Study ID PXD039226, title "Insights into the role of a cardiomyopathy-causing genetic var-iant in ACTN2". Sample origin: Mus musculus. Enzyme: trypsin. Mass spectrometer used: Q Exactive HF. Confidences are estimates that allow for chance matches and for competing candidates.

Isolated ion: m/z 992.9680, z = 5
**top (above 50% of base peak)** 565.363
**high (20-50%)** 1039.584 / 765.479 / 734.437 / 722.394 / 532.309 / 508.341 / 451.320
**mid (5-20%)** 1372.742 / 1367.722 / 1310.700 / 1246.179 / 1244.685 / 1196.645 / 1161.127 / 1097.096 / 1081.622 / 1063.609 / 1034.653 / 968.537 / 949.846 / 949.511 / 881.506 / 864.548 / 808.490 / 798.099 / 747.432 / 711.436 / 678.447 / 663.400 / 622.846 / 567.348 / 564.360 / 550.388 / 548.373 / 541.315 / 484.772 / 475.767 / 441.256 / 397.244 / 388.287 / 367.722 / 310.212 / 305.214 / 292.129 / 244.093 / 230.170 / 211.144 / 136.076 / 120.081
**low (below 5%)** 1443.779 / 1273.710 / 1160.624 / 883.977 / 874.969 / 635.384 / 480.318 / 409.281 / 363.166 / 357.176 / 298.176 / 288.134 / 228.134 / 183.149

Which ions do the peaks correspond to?
451.320 y1 | 508.341 y2 | 565.363 y3 | 678.447 y4 | 765.479 y5 | 864.548 y6 | 1034.653 y8 | 663.400 b4 | 734.437 b5 | 881.506 b6 | 968.537 b7 | 1081.622 b8 | 1244.685 b9 | 1372.742 b10 | 1443.779 b11 | 1039.584 b14++ | 1097.096 b15++ | 1161.127 b16++ | 1196.645 b17++ | 1246.179 b18++ | 1310.700 b19++ | 1367.722 b20++ | 480.318 y7-H2O++ | 532.309 b3-H2O | 1063.609 b8-H2O | 183.149 int. PL-CO | 211.144 int. PL | 228.134 int. NI | 244.093 int. DQ | 292.129 int. YQ | 298.176 int. LSP | 310.212 int. PLV | 357.176 int. ENI | 363.166 int. YQA | 397.244 int. SPLV | 409.281 int. PLVV | 567.348 int. PLVVAS | 635.384 int. MAK(tmtpro) | 747.432 int. AK(tmtpro)DQ | 120.081 imm F | 136.076 imm Y | 305.214 intact tag

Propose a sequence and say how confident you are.
(tmtpro)-STGLAFSLYQAMAK(tmtpro)DQAVENILLSPLVVASSLGLVSLGGK(tmtpro)
Match probability: 0.99

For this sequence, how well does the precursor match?
Compared with the calculated m/z (992.9709), the error amounts to -2.9 ppm.

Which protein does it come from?
Serpin H1 (Serpinh1, P19324), residues 46 to 85.

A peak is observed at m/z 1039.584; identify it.
The m/z 1039.584 peak is b14++, meaning the first 14 residues (STGLAFSLYQAMAK), charge 2+.

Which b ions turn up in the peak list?
b4, b5, b6, b7, b8, b9, b10, b11, b14, b15, b16, b17, b18, b19 and b20.